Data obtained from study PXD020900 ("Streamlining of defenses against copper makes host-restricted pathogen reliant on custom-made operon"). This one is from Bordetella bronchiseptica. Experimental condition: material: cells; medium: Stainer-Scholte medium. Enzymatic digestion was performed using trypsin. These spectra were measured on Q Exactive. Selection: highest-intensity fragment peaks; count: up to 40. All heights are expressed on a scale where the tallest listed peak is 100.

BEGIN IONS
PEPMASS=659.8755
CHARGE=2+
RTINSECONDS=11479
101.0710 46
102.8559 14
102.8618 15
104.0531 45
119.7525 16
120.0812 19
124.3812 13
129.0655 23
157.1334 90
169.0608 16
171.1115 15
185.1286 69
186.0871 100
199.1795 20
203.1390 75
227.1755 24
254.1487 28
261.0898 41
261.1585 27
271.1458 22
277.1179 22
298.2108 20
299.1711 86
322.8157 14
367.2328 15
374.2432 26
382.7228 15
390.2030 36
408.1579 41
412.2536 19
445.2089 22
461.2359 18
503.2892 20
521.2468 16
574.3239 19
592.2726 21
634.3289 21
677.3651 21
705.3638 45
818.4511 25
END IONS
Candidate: ALMEFLLLGQLA (50%); ALMEFLLLGQIA (50%)
Neutral mass: 1317.736 Da
Ion assignments under the best match: imm Q (101.0710), imm M (104.0531), imm F (120.0812), a(2) (157.1334), b(2) (185.1286), y(2) (203.1390), int(LGQ) (299.1711), int(FLL) (374.2432), int(EFL) (390.2030), int(MEF) (408.1579), int(LLGQ) (412.2536), b(4) (445.2089), int(EFLL) (503.2892), int(LMEF) (521.2468), b(5) (592.2726), a(6) (677.3651), b(6) (705.3638), b(7) (818.4511)